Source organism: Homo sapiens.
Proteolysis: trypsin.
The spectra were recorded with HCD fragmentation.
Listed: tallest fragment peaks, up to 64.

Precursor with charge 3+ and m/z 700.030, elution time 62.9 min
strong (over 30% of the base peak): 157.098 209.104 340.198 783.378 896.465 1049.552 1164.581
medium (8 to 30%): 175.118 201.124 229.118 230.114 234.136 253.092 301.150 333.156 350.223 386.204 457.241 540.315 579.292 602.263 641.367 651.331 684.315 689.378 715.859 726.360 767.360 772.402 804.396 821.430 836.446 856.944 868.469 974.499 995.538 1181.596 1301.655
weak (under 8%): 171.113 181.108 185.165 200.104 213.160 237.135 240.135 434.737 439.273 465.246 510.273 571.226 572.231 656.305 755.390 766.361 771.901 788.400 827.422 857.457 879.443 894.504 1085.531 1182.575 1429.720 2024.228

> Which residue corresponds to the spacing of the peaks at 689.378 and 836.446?
The gap comes to 147.068. The residue that fits is phenylalanine (F), residue mass 147.068.

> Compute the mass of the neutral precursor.
With 1.00728 as the proton mass, (m/z − 1.00728) × 3 = 2097.068 Da.

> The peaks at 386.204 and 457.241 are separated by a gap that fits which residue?
For a gap of 71.037, the match is alanine (A), with residue mass 71.037.

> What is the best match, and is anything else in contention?
* [Carbamyl]-ITQAVLGAHDGGVFGLC[Carbamidomethyl]ALR: 0.90

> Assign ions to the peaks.
157.098	b1
175.118	y1
240.135	b2-H2O
301.150	TQA internal
386.204	b3
457.241	b4
651.331	y12 2+
689.378	y6
771.901	y15 2+
821.430	y16 2+
836.446	y7
856.944	y17 2+
1049.552	b10
1164.581	y11
1301.655	y12
1429.720	y14